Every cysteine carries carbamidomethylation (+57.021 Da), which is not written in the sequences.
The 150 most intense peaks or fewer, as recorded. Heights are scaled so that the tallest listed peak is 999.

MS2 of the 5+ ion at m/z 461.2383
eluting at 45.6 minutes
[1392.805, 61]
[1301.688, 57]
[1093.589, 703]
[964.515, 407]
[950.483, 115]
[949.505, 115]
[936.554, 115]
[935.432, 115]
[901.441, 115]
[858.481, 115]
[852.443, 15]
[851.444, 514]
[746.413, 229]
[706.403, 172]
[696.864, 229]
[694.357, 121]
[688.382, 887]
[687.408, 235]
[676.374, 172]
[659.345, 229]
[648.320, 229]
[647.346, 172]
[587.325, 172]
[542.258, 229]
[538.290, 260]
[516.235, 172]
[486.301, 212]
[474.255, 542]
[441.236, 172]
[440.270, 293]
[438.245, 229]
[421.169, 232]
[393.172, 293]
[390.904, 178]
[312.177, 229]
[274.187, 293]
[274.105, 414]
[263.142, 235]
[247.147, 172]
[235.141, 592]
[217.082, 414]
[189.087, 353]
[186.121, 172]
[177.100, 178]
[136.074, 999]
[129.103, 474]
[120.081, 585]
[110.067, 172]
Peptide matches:
1. SEGFQVYVNGKELYTFKHR (99%)
Modifications: none
Elemental formula: C106H156N28O30
Calculated mass: 2301.1542 Da
Precursor error: +0.4 ppm
Protein: Uncharacterized protein lgals4 isoform X3 (lgals4, A0A9R0BDJ3)
Protein's organism: Cyprinus carpio
Identified fragments: imm F = 120.08; imm Y = 136.07; int. GK = 186.12; a2 = 189.09; b2 = 217.08; b3 = 274.11; y2 = 312.18; a4 = 393.17; b4 = 421.17; y3 = 440.27; y7-17^2 = 474.26; y8-18^2 = 538.29; y5 = 688.38; y11^2 = 696.86; y12^2 = 746.41; y6 = 851.44; y6 M+1 = 852.44; y7 = 964.52; y8 = 1093.59

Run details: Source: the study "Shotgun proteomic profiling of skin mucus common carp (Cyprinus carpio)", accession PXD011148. Sampled organism(s): Cyprinus carpio. Proteins were digested with trypsin. Analysis was carried out on TripleTOF 5600.